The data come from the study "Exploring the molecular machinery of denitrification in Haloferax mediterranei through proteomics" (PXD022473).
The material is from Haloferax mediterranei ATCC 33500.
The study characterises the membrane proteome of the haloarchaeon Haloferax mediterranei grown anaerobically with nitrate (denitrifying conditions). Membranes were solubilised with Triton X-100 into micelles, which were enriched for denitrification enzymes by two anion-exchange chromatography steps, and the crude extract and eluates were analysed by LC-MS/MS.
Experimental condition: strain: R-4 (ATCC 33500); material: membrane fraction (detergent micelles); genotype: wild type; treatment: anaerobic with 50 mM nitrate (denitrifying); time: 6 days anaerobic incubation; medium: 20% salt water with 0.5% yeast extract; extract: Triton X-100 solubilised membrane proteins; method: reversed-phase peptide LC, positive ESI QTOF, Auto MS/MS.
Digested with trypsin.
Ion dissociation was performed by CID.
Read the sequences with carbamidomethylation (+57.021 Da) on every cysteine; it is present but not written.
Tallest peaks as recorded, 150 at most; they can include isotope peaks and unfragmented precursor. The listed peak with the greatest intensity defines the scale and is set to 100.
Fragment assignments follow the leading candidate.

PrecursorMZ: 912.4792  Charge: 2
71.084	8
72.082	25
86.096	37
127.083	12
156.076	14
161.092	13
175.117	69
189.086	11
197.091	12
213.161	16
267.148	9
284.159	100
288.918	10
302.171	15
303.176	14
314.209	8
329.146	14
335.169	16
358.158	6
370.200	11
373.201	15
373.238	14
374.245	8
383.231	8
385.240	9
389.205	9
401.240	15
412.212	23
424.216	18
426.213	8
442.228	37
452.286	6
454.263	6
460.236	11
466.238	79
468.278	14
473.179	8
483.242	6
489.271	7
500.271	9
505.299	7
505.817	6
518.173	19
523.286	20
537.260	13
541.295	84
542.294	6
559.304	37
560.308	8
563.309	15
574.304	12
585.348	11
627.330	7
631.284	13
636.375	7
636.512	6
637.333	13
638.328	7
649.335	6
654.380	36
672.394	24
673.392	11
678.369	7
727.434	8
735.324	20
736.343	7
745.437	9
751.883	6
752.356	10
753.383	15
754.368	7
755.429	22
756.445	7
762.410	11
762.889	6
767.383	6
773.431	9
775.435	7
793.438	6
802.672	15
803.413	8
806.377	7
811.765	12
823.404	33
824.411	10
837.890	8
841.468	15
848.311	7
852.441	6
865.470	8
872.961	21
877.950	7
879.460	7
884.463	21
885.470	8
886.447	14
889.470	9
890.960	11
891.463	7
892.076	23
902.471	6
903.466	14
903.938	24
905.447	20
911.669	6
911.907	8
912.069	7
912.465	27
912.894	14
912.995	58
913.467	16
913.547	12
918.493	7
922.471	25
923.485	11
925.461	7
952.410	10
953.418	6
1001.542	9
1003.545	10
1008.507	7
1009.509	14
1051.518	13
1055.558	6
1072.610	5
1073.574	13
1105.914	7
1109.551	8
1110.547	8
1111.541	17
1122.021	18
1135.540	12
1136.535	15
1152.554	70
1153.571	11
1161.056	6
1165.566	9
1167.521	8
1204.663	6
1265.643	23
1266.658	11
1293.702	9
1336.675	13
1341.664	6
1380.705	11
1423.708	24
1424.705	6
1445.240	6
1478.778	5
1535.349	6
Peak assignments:
mz,ion
175.117,y1
466.238,y3
637.333,y4
752.356,y5
823.404,y6
922.471,y7
1051.518,y8
1152.554,y9
1265.643,y10
1336.675,y11
1423.708,y12
189.086,b2
302.171,b3
401.240,b4
559.304,b6
672.394,b7
773.431,b8
902.471,b9
1001.542,b10
735.324,y5-NH3
806.377,y6-NH3
905.447,y7-NH3
1135.540,y9-NH3
753.383,y13-NH3(2+)
284.159,b3-H2O
383.231,b4-H2O
541.295,b6-H2O
654.380,b7-H2O
755.429,b8-H2O
884.463,b9-H2O
1341.664,b13-NH3
161.092,a2
745.437,a8
903.466,p-H2O(2+)
335.169,int K(carb)Y
72.082,immonium V
86.096,immonium L/I
542.294,b6-H2O iso1
560.308,b6 iso1
673.392,b7 iso1
824.411,y6 iso1
885.470,b9-H2O iso1
1136.535,y9-NH3 iso1
1424.705,y12 iso1
First choice: STIVSAITEVADK(carb)YQR, 0.90
Modifications: carbamylation on K13 | Chemical formula: C78H130N22O28 | Theoretical neutral mass: 1822.9425 Da | Error: +0.7 ppm | Matched intensity: 47% | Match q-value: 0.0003 | Taxon: Haloferax mediterranei | Measured neutral mass: 1822.944 Da